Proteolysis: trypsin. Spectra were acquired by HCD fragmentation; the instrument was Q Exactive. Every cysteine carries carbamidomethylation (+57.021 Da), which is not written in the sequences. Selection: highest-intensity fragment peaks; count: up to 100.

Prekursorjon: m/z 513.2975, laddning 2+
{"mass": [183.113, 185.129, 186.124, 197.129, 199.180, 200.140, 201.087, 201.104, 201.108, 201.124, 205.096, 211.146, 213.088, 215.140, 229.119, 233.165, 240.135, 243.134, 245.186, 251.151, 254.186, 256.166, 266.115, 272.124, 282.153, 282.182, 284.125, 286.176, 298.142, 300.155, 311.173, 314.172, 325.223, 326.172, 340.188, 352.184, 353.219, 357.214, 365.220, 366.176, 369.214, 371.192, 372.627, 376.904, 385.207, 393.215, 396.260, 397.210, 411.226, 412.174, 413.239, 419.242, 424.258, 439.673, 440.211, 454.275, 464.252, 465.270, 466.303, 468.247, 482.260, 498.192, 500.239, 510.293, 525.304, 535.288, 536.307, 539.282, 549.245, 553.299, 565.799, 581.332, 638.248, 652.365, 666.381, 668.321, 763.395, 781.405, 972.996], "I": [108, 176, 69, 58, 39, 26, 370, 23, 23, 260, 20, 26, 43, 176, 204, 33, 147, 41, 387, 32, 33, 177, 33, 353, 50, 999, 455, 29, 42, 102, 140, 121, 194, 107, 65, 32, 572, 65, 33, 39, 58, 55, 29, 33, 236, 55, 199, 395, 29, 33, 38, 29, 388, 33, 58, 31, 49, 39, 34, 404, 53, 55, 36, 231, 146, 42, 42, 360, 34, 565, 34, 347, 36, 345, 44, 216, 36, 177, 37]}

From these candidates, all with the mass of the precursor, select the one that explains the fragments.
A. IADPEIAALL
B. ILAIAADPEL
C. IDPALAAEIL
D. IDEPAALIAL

(C)

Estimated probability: 99%
Peaks accounted for: 245.186 = y2 | 229.119 = b2 | 326.172 = b3 | 397.210 = b4 | 510.293 = b5 | 581.332 = b6 | 652.365 = b7 | 781.405 = b8 | 763.395 = b8-H2O | 201.124 = a2 | 369.214 = a4 | 256.166 = int(ALA) | 272.124 = int(AAE) | 282.182 = int(PAL) | 284.125 = int(DPA) | 314.172 = int(AEI) | 353.219 = int(PALA) | 385.207 = int(LAAE) | 424.258 = int(PALAA) | 553.299 = int(PALAAE)